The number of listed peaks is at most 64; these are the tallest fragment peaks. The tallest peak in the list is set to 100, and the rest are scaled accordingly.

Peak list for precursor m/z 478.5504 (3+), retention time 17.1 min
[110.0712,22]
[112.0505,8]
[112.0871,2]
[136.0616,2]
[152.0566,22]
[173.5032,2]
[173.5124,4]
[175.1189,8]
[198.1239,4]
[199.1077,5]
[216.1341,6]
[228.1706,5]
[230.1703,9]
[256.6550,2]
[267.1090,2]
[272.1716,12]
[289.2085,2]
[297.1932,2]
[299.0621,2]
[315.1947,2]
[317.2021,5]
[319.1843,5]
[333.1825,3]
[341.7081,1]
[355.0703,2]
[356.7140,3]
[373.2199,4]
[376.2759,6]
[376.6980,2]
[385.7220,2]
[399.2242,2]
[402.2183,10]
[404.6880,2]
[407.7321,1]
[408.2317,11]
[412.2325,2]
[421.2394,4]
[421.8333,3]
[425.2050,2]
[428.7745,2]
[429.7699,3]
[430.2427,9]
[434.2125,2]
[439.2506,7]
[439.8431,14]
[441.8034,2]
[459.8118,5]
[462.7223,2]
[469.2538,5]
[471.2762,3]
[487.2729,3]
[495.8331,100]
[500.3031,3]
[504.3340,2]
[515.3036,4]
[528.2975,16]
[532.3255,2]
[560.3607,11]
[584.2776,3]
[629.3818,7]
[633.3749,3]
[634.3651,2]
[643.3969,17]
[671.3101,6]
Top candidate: (tmt)-SPGGHSDGAS(ph)PR (99%)
Modifications: a TMT 6/10/11-plex tag on the N-terminus and phosphorylation on S10
Theoretical neutral mass: 1432.6299 Da
Precursor mass error: -0.4 ppm
Explained intensity: 26%
Bond coverage: 9 of 11
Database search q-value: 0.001
Order taken from the database: P2-G3, A9-S10
Peak annotations:
m/z 110.0712: imm. H
m/z 112.0871: imm. R-NH3
m/z 175.1189: y1
m/z 230.1703: cleaved tag
m/z 272.1716: y2
m/z 289.2085: a1
m/z 317.2021: b1
m/z 333.1825: b5^2
m/z 376.6980: b6^2
m/z 404.6880: y8-H3PO4^2
m/z 412.2325: y4-H3PO4
m/z 425.2050: b7-H2O^2
m/z 434.2125: b7^2
m/z 462.7223: b8^2
m/z 469.2538: y5-H3PO4
m/z 471.2762: b3
m/z 500.3031: a4
m/z 528.2975: b4
m/z 584.2776: y6-H3PO4
m/z 671.3101: y7-H3PO4

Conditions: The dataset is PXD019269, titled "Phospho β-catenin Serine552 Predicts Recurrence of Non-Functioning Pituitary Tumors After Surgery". Biological source: Homo sapiens. Sample conditions: material: pituitary tumour tissue; clinical group: non-functioning pituitary tumour; extract: TiO2 phosphopeptide enrichment; tmt channels: non-invasive/non-recurrent (126), invasive (127, 129), recurrent (130); fraction: bRPLC fraction 3. Enzyme: trypsin. The spectra come from LTQ Orbitrap, and fragmentation was by HCD.